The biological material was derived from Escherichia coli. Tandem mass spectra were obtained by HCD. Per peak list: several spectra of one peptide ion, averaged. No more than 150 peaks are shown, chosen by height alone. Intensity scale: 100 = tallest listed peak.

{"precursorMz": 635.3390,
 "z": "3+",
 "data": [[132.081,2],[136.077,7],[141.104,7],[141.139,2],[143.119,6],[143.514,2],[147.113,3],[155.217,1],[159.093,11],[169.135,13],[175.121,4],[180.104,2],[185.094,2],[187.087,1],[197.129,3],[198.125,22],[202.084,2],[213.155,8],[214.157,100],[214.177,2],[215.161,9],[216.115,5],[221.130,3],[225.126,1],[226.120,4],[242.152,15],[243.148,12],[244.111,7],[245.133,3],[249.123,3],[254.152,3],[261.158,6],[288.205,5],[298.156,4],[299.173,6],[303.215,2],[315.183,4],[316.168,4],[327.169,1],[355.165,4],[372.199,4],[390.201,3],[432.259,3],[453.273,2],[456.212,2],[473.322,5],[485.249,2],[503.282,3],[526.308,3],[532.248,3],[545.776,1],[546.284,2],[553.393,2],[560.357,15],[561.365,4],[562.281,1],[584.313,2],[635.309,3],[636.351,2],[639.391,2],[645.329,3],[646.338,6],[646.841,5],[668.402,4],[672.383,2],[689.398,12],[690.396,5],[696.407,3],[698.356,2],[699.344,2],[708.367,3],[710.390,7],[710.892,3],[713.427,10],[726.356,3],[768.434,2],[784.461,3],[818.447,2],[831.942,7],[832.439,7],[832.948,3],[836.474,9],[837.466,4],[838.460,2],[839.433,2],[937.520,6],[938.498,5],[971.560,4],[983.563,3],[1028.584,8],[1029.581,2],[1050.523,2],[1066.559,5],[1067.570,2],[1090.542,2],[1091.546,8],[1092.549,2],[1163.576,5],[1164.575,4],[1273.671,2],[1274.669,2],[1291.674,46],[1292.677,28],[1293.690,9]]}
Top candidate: [Carbamidomethyl]-ALGWKPQETFESGIRK 0.99
Modifications: carbamidomethylation on the N-terminus
Chemical formula: C86H134N24O25
Calculated mass: 1902.9952 Da
Matched intensity: 64%
Backbone bonds with an ion: 13 of 15
Protein match: dTDP-glucose 4,6-dehydratase 1 (rfbB, P37759)
Location: 314-329
Protein's organism: Escherichia coli
Identified fragments:
147.11 → y1+
159.09 → W immonium
198.13 → int. PQ-CO
214.16 → a2+
215.16 → a2+ iso1
216.12 → int. GW-CO
221.13 → int. TF-CO
226.12 → int. PQ
242.15 → b2+
244.11 → int. GW
249.12 → int. TF
299.17 → b3+
303.22 → y2+
315.18 → int. WK
355.17 → int. PQE
456.21 → int. PQET
473.32 → y4+
485.25 → b4+
560.36 → y5+
561.37 → y5+ iso1
646.34 → y11++
646.84 → y11++ iso1
672.38 → y6-NH3+
689.40 → y6+
690.40 → y6+ iso1
710.39 → b6+
818.45 → y7-H2O+
831.94 → y14++
832.44 → y14++ iso1
832.95 → y14++ iso2
836.47 → y7+
837.47 → y7+ iso1
838.46 → y7+ iso2
937.52 → y8+
1066.56 → y9+
1067.57 → y9+ iso1
1273.67 → y11-H2O+
1274.67 → y11-H2O+ iso1
1291.67 → y11+
1292.68 → y11+ iso1
1293.69 → y11+ iso2